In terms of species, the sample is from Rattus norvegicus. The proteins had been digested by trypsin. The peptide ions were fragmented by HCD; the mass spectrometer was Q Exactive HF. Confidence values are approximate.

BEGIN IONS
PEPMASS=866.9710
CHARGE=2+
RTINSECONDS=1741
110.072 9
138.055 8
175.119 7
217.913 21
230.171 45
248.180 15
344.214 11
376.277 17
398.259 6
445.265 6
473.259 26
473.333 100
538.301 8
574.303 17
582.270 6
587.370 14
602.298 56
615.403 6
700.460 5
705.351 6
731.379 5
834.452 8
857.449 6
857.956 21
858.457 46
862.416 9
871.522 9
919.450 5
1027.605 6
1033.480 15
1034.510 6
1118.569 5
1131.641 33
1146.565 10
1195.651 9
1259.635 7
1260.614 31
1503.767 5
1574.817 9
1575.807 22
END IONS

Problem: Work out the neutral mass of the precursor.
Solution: Applying (m/z − 1.00728) × 2 yields 1731.927 Da.

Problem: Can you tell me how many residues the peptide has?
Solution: It contains 11 residues.

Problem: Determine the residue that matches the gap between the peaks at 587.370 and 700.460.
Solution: Peak-to-peak difference 113.090; matches leucine or isoleucine (L/I), residue mass 113.084.

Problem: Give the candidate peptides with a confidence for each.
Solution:
#1 [TMT6plex]-NEEPYGNLNPK[TMT6plex] [99%]

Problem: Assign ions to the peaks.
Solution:
| m/z | ion |
|---|---|
| 230.171 | tag ion |
| 344.214 | b(1) |
| 376.277 | y(1) |
| 445.265 | a(2) |
| 473.259 | b(2) |
| 473.333 | y(2) |
| 574.303 | a(3) |
| 587.370 | y(3) |
| 602.298 | b(3) |
| 700.460 | y(4) |
| 857.956 | precursor-H2O 2+ |
| 858.457 | precursor-NH3 2+ |
| 862.416 | b(5) |
| 871.522 | y(6) |
| 919.450 | b(6) |
| 1033.480 | b(7) |
| 1118.569 | a(8) |
| 1131.641 | y(8) |
| 1146.565 | b(8) |
| 1260.614 | b(9) |

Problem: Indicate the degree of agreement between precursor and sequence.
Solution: Referenced to the computed m/z of 866.9671, the error is +4.4 ppm.

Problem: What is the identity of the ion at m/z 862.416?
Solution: m/z 862.416 is b(5): the first 5 residues (NEEPY), charge 1+.

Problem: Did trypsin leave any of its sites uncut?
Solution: No, none.

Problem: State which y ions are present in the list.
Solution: y1, y2, y3, y4, y6 and y8.